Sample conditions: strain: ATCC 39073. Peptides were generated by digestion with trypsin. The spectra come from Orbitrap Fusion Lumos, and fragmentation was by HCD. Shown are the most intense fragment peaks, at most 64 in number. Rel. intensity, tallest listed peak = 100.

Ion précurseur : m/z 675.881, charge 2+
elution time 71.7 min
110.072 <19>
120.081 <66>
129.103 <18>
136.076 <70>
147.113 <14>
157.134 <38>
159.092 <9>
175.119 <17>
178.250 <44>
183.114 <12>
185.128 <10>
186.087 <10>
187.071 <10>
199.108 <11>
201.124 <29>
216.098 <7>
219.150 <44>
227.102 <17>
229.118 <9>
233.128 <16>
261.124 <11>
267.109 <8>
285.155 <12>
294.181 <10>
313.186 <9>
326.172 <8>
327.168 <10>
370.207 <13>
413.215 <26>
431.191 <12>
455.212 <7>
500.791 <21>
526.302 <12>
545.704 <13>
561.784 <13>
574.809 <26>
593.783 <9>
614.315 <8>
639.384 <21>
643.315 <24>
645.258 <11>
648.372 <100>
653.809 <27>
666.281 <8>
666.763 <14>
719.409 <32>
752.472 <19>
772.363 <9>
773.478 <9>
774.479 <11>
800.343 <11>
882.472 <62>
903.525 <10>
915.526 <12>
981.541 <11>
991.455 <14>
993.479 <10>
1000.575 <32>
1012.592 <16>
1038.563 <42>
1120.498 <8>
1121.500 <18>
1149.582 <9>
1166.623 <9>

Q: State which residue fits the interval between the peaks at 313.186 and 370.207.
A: The gap amounts to 57.021; the matching residue is glycine (G) at residue mass 57.021.

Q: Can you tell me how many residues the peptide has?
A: Residues: 13.

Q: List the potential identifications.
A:
- AIQGVYAPGSIFK, probability 0.90

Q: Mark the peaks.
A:
y1: 147.113
y2: 294.181
y6: 648.372
y7: 719.409
y8: 882.472
y9: 981.541
y10: 1038.563
y11: 1166.623
b2: 185.128
b3: 313.186
b4: 370.207
y1-H2O: 129.103
y11-H2O++: 574.809
a2: 157.134
int. SI-H2O: 183.114
int. QG: 186.087
int. SI: 201.124
int. QGV: 285.155
Imm-F: 120.081
Imm-Y: 136.076

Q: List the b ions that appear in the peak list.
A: b2, b3 and b4.

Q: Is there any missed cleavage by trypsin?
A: No missed cleavages.

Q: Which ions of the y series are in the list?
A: y1, y2, y6, y7, y8, y9, y10 and y11.

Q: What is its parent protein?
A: Peptidoglycan glycosyltransferase (Moth_0540, Q2RL19), residues 339 to 351; the same sequence is also encoded elsewhere (other genes: 2).